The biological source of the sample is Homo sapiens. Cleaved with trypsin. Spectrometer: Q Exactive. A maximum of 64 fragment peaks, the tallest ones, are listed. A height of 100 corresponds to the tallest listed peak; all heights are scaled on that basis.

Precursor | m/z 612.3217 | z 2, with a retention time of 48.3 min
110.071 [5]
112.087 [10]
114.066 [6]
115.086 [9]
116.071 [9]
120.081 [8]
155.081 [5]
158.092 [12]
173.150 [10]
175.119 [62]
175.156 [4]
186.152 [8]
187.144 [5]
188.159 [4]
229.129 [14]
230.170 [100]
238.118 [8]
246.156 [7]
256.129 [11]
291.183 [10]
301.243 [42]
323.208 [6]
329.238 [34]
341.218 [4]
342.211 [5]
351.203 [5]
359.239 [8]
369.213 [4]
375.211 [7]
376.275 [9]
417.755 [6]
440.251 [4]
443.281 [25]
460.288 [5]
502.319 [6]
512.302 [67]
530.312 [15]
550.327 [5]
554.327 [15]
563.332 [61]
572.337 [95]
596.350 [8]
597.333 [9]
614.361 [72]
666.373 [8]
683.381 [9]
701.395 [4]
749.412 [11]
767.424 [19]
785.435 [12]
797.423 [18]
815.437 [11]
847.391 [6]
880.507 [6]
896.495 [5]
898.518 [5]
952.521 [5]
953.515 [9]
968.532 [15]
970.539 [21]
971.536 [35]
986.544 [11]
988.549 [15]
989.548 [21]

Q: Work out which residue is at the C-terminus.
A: Arginine (R)

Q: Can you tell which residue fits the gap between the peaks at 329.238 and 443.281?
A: That is a gap of 114.043, so it matches asparagine (N) (residue mass 114.043).

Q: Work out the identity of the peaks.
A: 112.087 immonium R-NH3; 155.081 int(PG); 158.092 y1-NH3; 175.119 y1; 229.129 y2-NH3; 230.170 cleaved tag; 238.118 int(PGT-H2O); 246.156 y2; 256.129 int(PGT); 301.243 a1; 329.238 b1; 342.211 y3-NH3; 359.239 y3; 369.213 int(PGTL); 440.251 int(PGTLA); 443.281 b2; 460.288 y4; 512.302 b3-H3PO4; 563.332 precursor-H3PO4^2; 596.350 y6-H2O; 597.333 y6-NH3; 614.361 y6; 666.373 b5-H3PO4; 683.381 y7-H3PO4; 767.424 b6-H3PO4; 797.423 y8-H3PO4; 847.391 b6-H2O; 880.507 b7-H3PO4

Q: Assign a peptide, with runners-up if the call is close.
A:
1. [TMT6plex]-VNS[Phospho]PGTLAR (prob. 99%)

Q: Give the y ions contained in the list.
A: y1, y2, y3, y4 and y6.

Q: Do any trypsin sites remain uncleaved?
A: No missed sites.

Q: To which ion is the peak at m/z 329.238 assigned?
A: m/z 329.238 = b1; the first residue (V), charge 1+.